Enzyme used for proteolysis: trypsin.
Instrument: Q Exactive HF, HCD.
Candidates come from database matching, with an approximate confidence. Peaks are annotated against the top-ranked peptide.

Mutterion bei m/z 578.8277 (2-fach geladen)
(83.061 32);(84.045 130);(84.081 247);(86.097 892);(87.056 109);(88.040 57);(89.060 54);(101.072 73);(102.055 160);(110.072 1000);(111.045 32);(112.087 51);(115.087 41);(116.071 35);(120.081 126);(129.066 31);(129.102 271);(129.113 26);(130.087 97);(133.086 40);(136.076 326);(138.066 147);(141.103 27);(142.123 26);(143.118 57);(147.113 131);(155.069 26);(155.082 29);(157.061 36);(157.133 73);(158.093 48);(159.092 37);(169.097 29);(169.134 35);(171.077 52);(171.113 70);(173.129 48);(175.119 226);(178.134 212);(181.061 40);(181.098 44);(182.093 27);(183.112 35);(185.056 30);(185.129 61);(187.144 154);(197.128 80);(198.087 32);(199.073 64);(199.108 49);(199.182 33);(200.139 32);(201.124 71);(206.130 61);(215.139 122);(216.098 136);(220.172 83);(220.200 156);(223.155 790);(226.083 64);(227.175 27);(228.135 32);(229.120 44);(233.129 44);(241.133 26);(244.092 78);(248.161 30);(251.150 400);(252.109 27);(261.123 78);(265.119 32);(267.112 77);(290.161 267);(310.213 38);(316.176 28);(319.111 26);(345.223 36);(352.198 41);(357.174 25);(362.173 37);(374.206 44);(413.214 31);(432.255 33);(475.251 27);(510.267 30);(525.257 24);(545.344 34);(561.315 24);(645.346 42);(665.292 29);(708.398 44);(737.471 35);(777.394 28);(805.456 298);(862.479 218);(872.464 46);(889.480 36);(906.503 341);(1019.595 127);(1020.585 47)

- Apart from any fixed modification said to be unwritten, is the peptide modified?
  Modifications to report: none.

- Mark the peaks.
  175.119 = y1; 345.223 = y3; 432.255 = y4; 545.344 = y5; 708.398 = y6; 805.456 = y7; 906.503 = y8; 1019.595 = y9; 251.150 = b2; 352.198 = b3; 158.093 = y1-NH3; 889.480 = y8-NH3; 223.155 = a2; 143.118 = internal-LG-CO; 171.113 = internal-LG; 173.129 = internal-LS-CO; 181.098 = internal-TP-H2O; 183.112 = internal-LS-H2O; 187.144 = internal-IT-CO; 197.128 = internal-IT-H2O; 199.108 = internal-TP; 201.124 = internal-LS; 215.139 = internal-IT; 233.129 = internal-PY-CO; 261.123 = internal-PY; 362.173 = internal-TPY; 374.206 = internal-PYL; 475.251 = internal-ITPY; 86.097 = imm. L/I; 110.072 = imm. H; 112.087 = imm. R-NH3; 129.113 = imm. R; 136.076 = imm. Y

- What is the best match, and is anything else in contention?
  HITPYLSLGR
Est. probability: 99%

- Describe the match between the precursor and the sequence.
  The mass error is +0.7 ppm, as the calculated m/z is 578.8273.

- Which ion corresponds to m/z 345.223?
  Ion: y3. m/z: 345.223. Corresponds to the last 3 residues (LGR), charge 1+.

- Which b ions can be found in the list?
  b2 and b3.

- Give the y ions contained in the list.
  y1, y3, y4, y5, y6, y7, y8 and y9.